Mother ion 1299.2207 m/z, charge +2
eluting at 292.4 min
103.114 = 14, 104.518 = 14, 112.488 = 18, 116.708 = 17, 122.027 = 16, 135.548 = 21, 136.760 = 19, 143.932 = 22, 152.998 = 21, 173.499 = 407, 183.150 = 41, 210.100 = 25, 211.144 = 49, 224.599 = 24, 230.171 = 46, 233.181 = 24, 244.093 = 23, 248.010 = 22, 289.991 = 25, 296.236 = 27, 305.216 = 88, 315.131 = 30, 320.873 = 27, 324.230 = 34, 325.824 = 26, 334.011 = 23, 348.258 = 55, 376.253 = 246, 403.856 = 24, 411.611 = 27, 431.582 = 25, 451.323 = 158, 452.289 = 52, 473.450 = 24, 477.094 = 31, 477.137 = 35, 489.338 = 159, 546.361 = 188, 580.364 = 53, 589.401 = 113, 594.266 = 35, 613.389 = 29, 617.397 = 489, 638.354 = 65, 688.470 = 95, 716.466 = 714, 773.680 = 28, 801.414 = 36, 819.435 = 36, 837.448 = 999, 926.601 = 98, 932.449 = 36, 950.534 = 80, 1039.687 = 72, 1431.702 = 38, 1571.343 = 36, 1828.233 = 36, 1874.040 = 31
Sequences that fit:
1. (+304.21)-AIGAVPLIQGEYMIPC(+57.02)EK(+304.21) (99%)
Modified residues: a TMTpro tag on the N-terminus, carbamidomethylation on C16 and a TMTpro tag on K18 | Chemical formula: C105[13C]14H195N23[15N]4O32S2 | Precursor mass error: +0.6 ppm | Intensity explained: 75% | Measured neutral mass: 2596.427 Da | Residues the ladder does not order: P6-L7, Q9-M13, P15-C16
Matched peaks:
103.114 = 14 ?, 104.518 = 14 ?, 112.488 = 18 ?, 116.708 = 17 ?, 122.027 = 16 ?, 135.548 = 21 ?, 136.760 = 19 ?, 143.932 = 22 ?, 152.998 = 21 ?, 173.499 = 407 ?, 183.150 = 41 internal PL-CO, 210.100 = 25 ?, 211.144 = 49 internal PL, 224.599 = 24 ?, 230.171 = 46 ?, 233.181 = 24 ?, 244.093 = 23 ?, 248.010 = 22 ?, 289.991 = 25 ?, 296.236 = 27 ?, 305.216 = 88 tag ion, 315.131 = 30 internal QGE, 320.873 = 27 ?, 324.230 = 34 internal PLI, 325.824 = 26 ?, 334.011 = 23 ?, 348.258 = 55 a1, 376.253 = 246 b1, 403.856 = 24 ?, 411.611 = 27 ?, 431.582 = 25 ?, 451.323 = 158 y1, 452.289 = 52 internal PLIQ, 473.450 = 24 ?, 477.094 = 31 ?, 477.137 = 35 ?, 489.338 = 159 b2, 546.361 = 188 b3, 580.364 = 53 y2, 589.401 = 113 a4, 594.266 = 35 ?, 613.389 = 29 ?, 617.397 = 489 b4, 638.354 = 65 internal PLIQGE, 688.470 = 95 a5, 716.466 = 714 b5, 773.680 = 28 ?, 801.414 = 36 ?, 819.435 = 36 y4-H2O, 837.448 = 999 y4, 926.601 = 98 b7, 932.449 = 36 ?, 950.534 = 80 y5, 1039.687 = 72 b8, 1431.702 = 38 ?, 1571.343 = 36 ?, 1828.233 = 36 ?, 1874.040 = 31 ?

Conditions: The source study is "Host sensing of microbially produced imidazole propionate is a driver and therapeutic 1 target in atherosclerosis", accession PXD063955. This sample is of Mus musculus origin. Cleavage enzyme: trypsin. Run on Orbitrap Fusion, fragmented with HCD.